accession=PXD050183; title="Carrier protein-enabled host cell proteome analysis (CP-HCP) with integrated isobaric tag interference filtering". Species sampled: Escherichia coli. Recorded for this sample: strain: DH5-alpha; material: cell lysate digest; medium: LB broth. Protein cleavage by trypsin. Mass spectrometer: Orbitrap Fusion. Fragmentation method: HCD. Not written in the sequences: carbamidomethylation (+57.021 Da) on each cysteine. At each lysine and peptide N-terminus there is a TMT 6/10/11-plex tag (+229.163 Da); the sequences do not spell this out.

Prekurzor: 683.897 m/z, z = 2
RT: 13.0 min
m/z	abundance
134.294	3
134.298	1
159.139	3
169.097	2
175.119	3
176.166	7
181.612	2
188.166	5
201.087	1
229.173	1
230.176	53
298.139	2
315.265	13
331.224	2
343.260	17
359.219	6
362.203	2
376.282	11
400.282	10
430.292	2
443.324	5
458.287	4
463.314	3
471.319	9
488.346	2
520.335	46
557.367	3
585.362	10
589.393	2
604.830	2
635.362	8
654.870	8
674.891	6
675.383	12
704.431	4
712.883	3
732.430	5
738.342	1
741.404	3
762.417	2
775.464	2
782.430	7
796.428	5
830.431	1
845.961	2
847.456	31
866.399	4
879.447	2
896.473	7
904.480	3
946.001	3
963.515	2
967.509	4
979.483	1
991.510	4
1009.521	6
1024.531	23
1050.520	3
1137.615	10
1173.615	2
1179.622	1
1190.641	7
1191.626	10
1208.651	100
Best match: LGANFDGSK, probability 99%
Molecular formula: C55[13C]8H101N13[15N]2O18
Calculated mass: 1365.7658 Da
Matched intensity: 47%
Backbone bonds with an ion: 8 of 8
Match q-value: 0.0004
Species: Escherichia coli
Observed mass: 1365.779 Da
Termini: one end was not made by the enzyme
Order not fixed by the main ion series: none
Marked peaks: 315.265: a1; 343.260: b1; 376.282: y1; 400.282: b2; 443.324: a3; 463.314: y2; 471.319: b3; 520.335: y3; 557.367: a4; 585.362: b4; 635.362: y4; 674.891: parent-H2O^2; 675.383: parent-NH3^2; 704.431: a5; 732.430: b5; 782.430: y5; 830.431: b6-NH3; 847.456: b6; 879.447: y6-NH3; 896.473: y6; 904.480: b7; 963.515: a8; 967.509: y7; 991.510: b8; 1024.531: y8